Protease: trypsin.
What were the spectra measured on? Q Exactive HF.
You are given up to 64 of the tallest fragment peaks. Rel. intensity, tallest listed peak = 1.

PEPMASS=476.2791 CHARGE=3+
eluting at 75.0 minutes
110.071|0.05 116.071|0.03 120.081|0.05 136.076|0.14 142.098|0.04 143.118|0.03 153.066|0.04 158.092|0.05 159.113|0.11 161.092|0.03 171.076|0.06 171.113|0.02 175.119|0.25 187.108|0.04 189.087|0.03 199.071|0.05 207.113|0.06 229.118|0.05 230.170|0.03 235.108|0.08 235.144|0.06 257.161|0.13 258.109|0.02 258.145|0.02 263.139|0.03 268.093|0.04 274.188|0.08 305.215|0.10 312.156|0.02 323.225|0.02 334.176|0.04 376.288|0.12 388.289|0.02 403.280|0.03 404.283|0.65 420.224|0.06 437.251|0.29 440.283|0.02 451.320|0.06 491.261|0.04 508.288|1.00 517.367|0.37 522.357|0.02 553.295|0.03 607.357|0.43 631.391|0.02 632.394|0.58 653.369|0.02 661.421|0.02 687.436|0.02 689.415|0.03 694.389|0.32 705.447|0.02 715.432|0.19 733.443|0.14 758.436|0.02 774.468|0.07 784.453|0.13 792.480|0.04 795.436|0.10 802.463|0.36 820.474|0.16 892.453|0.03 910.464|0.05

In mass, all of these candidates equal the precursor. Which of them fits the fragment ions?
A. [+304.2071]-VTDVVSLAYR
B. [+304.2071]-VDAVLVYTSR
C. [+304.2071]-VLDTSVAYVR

Answer: C
The counts of b and y ions that match are 2 for A, 3 for B and 13 for C.

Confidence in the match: 99%
Fragment ions:
y1	175.119
y2	274.188
y3	437.251
y4	508.288
y5	607.357
y6	694.389
y7	795.436
y8	910.464
b1	404.283
b2	517.367
b3	632.394
b4	733.443
b5	820.474
y1-NH3	158.092
y2-NH3	257.161
y3-NH3	420.224
y4-NH3	491.261
y8-H2O	892.453
b4-H2O	715.432
b5-H2O	802.463
a1	376.288
a4	705.447
a5	792.480
internal VA-CO	143.118
internal SV-CO	159.113
internal TS-CO	161.092
internal TS-H2O	171.076
internal VA	171.113
internal SV	187.108
internal TS	189.087
internal AY-CO	207.113
internal LD	229.118
internal AY	235.108
internal YV-CO	235.144
internal SVA	258.145
internal YV	263.139
internal VAY	334.176
Imm-Y	136.076
whole tag	305.215